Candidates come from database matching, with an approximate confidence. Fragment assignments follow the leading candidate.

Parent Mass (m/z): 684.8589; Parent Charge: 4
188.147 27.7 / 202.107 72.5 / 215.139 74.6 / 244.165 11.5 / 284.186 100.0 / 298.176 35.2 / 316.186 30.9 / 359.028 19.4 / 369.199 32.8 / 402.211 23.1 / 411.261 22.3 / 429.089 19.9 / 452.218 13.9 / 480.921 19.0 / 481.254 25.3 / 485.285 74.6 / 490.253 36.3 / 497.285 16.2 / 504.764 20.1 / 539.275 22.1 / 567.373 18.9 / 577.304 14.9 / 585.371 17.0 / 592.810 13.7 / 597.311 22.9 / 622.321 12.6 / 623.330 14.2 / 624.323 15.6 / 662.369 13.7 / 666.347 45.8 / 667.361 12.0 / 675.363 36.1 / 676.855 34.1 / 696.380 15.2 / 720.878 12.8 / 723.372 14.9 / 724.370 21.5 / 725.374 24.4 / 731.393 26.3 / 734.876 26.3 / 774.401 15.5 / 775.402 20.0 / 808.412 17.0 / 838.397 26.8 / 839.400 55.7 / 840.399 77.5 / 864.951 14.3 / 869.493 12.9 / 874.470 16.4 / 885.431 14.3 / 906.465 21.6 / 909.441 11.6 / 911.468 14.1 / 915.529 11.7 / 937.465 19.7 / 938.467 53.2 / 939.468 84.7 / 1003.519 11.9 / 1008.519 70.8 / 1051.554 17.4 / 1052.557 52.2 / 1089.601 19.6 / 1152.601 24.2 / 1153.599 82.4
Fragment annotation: 1008.519 y9 | 666.347 b12++ | 490.253 b13+++ | 298.176 int(LPS) | 369.199 y3 | 734.876 b13++ | 731.393 b7 | 597.311 y5 | 539.275 b14+++ | 504.764 y9++ | 808.412 b14++ | 497.285 b5 | 696.380 y6 | 577.304 b6-NH3 | 864.951 b15++ | 911.468 y8 | 592.810 b11++ | 1003.519 y17++
Leading candidate: SRPGVPHPDIQFHFLPSQVIDHGR
How sure: very likely
Mods: none
Formula: C124H186N38O33
Monoisotopic mass: 2735.4045 Da
Precursor mass error: +0.7 ppm
Explained intensity: 24%
Cleavages seen: 11 of 23
Taxon: Mus musculus
Measured neutral mass: 2735.406 Da

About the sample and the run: organism=Mus musculus. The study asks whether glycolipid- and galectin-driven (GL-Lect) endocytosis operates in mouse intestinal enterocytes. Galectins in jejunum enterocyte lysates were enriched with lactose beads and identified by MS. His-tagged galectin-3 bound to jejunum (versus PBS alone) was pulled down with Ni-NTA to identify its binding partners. Conditions of this sample: strain: C57BL/6; material: jejunum enterocytes. Protease used: trypsin. Frag. method: HCD.